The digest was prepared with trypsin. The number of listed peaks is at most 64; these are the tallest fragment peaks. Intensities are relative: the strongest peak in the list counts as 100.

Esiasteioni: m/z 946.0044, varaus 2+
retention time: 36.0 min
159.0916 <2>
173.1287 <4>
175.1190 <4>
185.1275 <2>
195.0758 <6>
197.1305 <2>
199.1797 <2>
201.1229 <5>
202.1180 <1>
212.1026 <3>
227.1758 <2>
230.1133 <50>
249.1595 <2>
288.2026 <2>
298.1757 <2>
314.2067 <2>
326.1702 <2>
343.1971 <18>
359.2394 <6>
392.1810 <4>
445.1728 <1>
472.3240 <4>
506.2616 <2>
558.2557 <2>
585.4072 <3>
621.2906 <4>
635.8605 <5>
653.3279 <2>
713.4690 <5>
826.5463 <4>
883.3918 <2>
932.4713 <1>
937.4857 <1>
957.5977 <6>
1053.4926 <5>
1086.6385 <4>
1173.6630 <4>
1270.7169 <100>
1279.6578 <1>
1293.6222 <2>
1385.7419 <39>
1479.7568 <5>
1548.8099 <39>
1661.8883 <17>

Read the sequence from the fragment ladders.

Taking the precursor at m/z 946.0044 with its charge of 2+, we get a neutral mass of 1889.994 Da.

y series from the C-terminal end, starting value H2O + H+ (19.018):
y1 175.1190: +156.1012 = R
y2 288.2026: +113.0836 = L/I
y3 359.2394: +71.0368 = A
y4 472.3240: +113.0846 = L/I
y5 585.4072: +113.0832 = L/I
y6 713.4690: +128.0618 = Q
y7 826.5463: +113.0773 = L/I
y8 957.5977: +131.0514 = M
y9 1086.6385: +129.0408 = E
y10 1173.6630: +87.0245 = S
y11 1270.7169: +97.0539 = P
y12 1385.7419: +115.0250 = D
y13 1548.8099: +163.0680 = Y
y14 1661.8883: +113.0784 = L/I
MH+ - last y ion: 229.11 = maybe Q + T; order not shown

From a start of one proton (1.007), the b ions read from the N-terminal end:
b2 230.1133: +229.1060 = maybe Q + T; order not shown
b3 343.1971: +113.0838 = L/I
b4 506.2616: +163.0645 = Y
b5 621.2906: +115.0290 = D

From these steps alone: <229.1060>LYDPSEMLQLLALR. Any L could be I.

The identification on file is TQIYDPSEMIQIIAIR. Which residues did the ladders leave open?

TQ weighs 229.106, for the gap of 229.1060.
Total: 1889.992 Da calculated, 1889.994 Da from the precursor.

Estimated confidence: 0.99
Assigned peaks: y11 at 1270.7169, b2 at 230.1133, y13 at 1548.8099, y12 at 1385.7419, b3 at 343.1971, y14 at 1661.8883, y3 at 359.2394, y8 at 957.5977, y6 at 713.4690, y11++ at 635.8605, y4 at 472.3240, y1 at 175.1190, y10 at 1173.6630, b5 at 621.2906, y9 at 1086.6385, y7 at 826.5463, int IYD at 392.1810, y5 at 585.4072, b2-H2O at 212.1026, b4 at 506.2616, b3-NH3 at 326.1702, int PSEMI at 558.2557, int II-CO at 199.1797, int II at 227.1758, y2 at 288.2026, int IA at 185.1275, precursor-NH3++ at 937.4857, a2 at 202.1180, int PSEM at 445.1728